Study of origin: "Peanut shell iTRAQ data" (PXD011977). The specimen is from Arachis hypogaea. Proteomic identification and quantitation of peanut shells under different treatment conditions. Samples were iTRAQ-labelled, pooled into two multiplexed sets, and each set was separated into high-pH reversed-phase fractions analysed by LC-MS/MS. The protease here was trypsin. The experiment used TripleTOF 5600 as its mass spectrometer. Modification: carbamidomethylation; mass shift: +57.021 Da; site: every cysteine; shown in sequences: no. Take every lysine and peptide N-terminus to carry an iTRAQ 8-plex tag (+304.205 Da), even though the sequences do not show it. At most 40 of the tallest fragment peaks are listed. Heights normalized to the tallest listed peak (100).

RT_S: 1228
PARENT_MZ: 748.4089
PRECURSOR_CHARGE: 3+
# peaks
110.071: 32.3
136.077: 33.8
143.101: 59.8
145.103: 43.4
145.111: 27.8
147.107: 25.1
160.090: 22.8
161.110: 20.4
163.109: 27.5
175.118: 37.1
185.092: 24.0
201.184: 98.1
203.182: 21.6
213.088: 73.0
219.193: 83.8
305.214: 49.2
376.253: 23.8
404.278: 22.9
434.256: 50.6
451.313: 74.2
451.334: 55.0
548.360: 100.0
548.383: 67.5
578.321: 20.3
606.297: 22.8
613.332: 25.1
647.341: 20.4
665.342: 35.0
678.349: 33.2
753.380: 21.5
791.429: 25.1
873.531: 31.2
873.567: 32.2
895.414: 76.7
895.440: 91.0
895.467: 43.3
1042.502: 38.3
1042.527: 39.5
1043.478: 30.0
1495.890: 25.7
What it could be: {"EGSSTEFVTGAPDLPK": "probable"}
Modifications: only the fixed ones | Molecular formula: C85[13C]14H159N23[15N]2O33 | Precursor error: +4.7 ppm | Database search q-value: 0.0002 | From protein: Seed maturation protein (Ahy_A03g014705, A0A445DYJ8) | Species: Arachis hypogaea | Precursor neutral mass: 2242.205 Da | Residues the ladder does not order: G2-S4, T5-E6, V8-A11, P12-P15
Ions assigned:
tag ion 305.214
b1 434.256
y1 451.313
b4-H2O 647.341
b4 665.342
y5 873.531
b6 895.440
b7 1042.502